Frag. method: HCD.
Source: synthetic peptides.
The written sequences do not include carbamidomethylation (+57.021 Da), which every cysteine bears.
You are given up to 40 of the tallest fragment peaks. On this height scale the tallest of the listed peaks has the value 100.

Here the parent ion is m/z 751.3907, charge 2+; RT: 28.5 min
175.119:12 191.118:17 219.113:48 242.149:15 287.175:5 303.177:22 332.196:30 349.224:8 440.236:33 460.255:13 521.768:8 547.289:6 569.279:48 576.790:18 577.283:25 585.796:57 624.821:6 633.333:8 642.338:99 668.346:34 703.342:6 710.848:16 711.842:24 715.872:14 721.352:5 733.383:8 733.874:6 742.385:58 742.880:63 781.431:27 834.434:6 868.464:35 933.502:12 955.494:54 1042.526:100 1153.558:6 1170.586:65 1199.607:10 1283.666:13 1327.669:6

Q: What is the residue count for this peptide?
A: Its length is 13 residues.

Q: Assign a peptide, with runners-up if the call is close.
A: AFIQSSSLVEHQR (prob. 0.99)

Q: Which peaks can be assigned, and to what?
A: y1 = 175.119; a2 = 191.118; b2 = 219.113; IQ internal = 242.149; y2 = 303.177; b3 = 332.196; y3 = 440.236; b4 = 460.255; y9^2 = 521.768; b5 = 547.289; y4 = 569.279; y10-18^2 = 576.790; y10-17^2 = 577.283; y10^2 = 585.796; y11-18^2 = 633.333; y11^2 = 642.338; y5 = 668.346; b7-18 = 703.342; y12^2 = 715.872; b7 = 721.352; prec-18^2 = 742.385; prec-17^2 = 742.880; y6 = 781.431; b8 = 834.434; y7 = 868.464; b9 = 933.502; y8 = 955.494; y9 = 1042.526; y10-17 = 1153.558; y10 = 1170.586; b11 = 1199.607; y11 = 1283.666; b12 = 1327.669

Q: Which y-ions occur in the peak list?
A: y1, y2, y3, y4, y5, y6, y7, y8, y9, y10, y11 and y12.

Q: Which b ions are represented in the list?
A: b2, b3, b4, b5, b7, b8, b9, b11 and b12.